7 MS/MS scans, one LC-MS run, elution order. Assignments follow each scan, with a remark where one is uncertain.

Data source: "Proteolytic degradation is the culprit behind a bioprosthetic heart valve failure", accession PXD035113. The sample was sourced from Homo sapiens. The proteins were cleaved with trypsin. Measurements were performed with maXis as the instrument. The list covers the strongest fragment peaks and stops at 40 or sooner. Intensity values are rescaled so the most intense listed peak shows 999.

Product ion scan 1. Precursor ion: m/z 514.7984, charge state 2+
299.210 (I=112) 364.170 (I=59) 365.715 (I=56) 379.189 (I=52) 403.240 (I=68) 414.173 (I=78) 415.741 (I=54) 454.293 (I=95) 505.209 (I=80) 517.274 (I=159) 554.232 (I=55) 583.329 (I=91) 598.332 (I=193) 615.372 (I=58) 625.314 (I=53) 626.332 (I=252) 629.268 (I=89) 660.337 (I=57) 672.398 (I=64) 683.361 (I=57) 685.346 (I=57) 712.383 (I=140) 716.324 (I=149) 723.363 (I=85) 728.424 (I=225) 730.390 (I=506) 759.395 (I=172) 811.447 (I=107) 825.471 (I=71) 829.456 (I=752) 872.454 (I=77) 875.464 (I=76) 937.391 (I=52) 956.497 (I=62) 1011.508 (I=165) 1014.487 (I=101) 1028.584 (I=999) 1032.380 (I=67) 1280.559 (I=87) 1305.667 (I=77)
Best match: AKVFEHIGK - firm, 99%
Mods: none
Formula: C48H77N13O12
Order taken from the database: A1-K2, E5-H6, G8-K9
Labelled peaks: 829.46 [y7], 730.39 [y6], 712.38 [b6], 299.21 [b3], 811.45 [y7-H2O], 583.33 [y5], 825.47 [b7]

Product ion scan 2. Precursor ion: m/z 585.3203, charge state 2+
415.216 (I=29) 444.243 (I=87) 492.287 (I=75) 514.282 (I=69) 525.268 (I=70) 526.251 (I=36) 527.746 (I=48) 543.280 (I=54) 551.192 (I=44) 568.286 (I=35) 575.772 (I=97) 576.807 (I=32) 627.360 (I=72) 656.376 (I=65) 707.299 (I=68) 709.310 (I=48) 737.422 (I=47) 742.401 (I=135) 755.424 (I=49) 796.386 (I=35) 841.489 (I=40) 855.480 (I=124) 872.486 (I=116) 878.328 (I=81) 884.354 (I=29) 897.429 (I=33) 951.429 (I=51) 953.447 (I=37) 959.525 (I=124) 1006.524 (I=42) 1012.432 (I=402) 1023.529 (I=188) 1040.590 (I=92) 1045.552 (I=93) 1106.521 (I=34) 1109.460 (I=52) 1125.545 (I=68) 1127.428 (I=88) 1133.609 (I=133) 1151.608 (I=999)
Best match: EGKLDIVMHK - firm, 99%
Mods: none
Formula: C51H88N14O15S
Order taken from the database: M8-H9
Labelled peaks: 1023.53 [b9], 742.40 [y6], 855.48 [y7], 1040.59 [y9], 492.29 [y8^2], 627.36 [y5], 525.27 [b5-H2O], 514.28 [y4], 543.28 [b5], 755.42 [b7], 737.42 [b7-H2O], 526.25 [b5-NH3], 576.81 [precursor-NH3^2], 415.22 [y3]

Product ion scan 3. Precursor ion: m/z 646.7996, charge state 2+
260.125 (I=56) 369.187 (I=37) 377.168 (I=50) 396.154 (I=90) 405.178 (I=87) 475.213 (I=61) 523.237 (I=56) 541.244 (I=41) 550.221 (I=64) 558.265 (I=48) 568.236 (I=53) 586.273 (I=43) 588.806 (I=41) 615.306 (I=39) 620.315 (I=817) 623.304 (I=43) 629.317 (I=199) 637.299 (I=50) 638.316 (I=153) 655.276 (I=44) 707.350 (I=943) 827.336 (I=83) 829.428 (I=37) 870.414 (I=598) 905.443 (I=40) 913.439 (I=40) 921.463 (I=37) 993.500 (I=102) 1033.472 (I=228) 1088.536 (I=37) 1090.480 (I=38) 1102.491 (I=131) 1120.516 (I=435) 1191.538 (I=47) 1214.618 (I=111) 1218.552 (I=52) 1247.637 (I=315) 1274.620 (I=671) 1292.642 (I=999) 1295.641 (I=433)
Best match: TASYYSPYGQR - firm, 99%
Mods: none
Formula: C58H81N15O19
Order taken from the database: P7-R11
Labelled peaks: 707.35 [y6], 620.32 [y5], 870.41 [y7], 1120.52 [y9], 1033.47 [y8], 1102.49 [y9-H2O], 405.18 [b4-H2O], 260.13 [b3], 568.24 [b5-H2O], 1191.54 [y10], 655.28 [b6-H2O]

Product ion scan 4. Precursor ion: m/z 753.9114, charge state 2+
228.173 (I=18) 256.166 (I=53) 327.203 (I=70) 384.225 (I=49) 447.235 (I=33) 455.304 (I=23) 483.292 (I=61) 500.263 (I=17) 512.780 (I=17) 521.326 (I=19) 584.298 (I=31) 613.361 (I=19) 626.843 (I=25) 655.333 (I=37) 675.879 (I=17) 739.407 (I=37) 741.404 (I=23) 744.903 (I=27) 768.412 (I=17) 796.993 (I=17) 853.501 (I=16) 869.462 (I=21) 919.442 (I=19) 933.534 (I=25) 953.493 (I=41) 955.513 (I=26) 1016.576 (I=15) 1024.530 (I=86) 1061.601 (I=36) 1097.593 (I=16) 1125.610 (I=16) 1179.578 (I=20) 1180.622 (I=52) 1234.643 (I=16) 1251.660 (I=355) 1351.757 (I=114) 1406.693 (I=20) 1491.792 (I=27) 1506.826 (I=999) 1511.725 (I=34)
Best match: INVGGLNHEVLWR - good, 90%
Mods: none
Formula: C68H107N21O18
Order taken from the database: I1-V3, G5-L6, N7-R13
Labelled peaks: 1506.83 [precursor], 327.20 [b3], 1180.62 [y10], 384.23 [b4], 953.49 [y7], 744.90 [precursor-H2O^2]

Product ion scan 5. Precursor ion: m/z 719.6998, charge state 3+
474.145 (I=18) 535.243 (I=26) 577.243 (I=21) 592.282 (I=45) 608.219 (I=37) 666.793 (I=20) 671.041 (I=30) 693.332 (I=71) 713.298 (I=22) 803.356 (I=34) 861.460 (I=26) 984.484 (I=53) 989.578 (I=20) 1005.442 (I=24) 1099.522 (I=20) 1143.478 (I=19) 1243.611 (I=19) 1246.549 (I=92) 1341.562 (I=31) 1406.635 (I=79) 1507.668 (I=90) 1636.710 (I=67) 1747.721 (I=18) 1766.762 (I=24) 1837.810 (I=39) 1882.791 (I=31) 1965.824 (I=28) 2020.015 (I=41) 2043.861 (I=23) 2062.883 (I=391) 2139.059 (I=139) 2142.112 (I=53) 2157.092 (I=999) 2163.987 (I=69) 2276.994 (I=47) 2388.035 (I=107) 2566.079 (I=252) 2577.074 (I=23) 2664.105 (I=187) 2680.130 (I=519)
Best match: HSNLMLEDLDKSQEEIKK - tentative, 60%
Labelled peaks: 2157.09 [precursor], 2020.02 [y17], 861.46 [y7], 989.58 [y8]

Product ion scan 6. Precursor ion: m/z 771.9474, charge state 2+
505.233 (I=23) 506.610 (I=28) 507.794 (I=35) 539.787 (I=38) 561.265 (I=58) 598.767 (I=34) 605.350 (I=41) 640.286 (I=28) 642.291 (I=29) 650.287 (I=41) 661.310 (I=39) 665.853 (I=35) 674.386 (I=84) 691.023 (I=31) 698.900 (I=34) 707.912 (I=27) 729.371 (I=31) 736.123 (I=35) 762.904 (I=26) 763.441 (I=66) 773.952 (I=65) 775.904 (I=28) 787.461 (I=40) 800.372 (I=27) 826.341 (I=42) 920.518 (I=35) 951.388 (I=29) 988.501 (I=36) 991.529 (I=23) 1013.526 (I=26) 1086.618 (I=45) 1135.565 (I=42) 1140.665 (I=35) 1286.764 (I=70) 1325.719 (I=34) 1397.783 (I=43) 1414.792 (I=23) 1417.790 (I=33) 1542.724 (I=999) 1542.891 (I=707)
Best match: KQSLGELIGTLNAAK - good, 90%
Mods: none
Formula: C67H119N19O22
Order taken from the database: Q2-L4, G5-L7, G9-L11, N12-A13
Labelled peaks: 1542.89 [precursor], 674.39 [y7], 763.44 [precursor-NH3^2], 1086.62 [y11], 1397.78 [y14-NH3], 787.46 [y8], 1140.67 [b11], 698.90 [b14^2], 1325.72 [b13], 707.91 [y14^2], 1414.79 [y14]

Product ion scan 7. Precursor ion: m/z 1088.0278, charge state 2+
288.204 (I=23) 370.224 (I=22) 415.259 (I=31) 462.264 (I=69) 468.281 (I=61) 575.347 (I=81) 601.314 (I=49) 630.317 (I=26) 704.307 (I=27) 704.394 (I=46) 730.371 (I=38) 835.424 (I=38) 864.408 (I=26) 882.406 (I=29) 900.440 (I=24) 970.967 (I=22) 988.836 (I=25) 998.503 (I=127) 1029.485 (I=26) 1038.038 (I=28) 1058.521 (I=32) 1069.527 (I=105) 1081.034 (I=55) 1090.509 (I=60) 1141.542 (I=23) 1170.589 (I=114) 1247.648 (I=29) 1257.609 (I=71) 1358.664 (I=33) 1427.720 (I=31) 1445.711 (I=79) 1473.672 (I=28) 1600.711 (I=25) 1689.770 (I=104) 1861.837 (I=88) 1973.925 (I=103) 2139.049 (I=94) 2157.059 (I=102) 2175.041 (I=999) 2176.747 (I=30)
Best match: VTITADESTSTAYMELSSLR - firm, 99%
Mods: none
Formula: C91H151N23O36S
Order taken from the database: V1-I3, L19-R20
Labelled peaks: 2175.04 [precursor], 998.50 [y8], 1170.59 [y10], 1069.53 [y9], 1689.77 [y15], 1861.84 [y17], 575.35 [y5], 1445.71 [y13], 1257.61 [y11], 462.26 [y4], 468.28 [b5-H2O], 601.31 [b6], 704.39 [y6], 730.37 [b7], 835.42 [y7], 1358.66 [y12], 415.26 [b4], 1029.49 [y19-H2O^2], 1600.71 [b15], 900.44 [b9-H2O], 288.20 [y2]